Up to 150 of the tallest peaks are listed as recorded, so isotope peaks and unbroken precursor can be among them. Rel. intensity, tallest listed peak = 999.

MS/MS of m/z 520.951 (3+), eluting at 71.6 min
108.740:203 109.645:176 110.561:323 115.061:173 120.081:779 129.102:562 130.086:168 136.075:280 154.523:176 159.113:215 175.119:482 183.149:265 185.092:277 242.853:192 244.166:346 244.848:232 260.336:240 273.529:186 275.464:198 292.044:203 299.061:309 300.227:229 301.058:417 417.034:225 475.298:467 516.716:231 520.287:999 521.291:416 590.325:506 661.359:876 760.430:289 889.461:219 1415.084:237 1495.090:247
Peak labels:
- y1 +R, 175.119
- y4 +ATK, 475.298
- y5 +D, 590.325
- y6 +A, 661.359
- y7 +V, 760.430
- a2, 183.149
- Imm-F, 120.081
Best match: LPSVQFEVADATKR [fairly high]
PTMs: none
Chemical formula: C69H113N19O22
Theoretical neutral mass: 1559.8308 Da
Explained intensity: 32%
Cleavages seen: 5 of 13
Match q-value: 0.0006
Protein's organism: Sparus aurata
Residues whose order the peaks leave open: L1-E7, A11-K13

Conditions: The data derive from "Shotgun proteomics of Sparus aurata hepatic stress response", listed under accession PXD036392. The sample is from Sparus aurata. Conditions of this sample: material: liver; trial: overcrowding; time: 54 days. Enzyme: trypsin. Spectrometer: Q Exactive.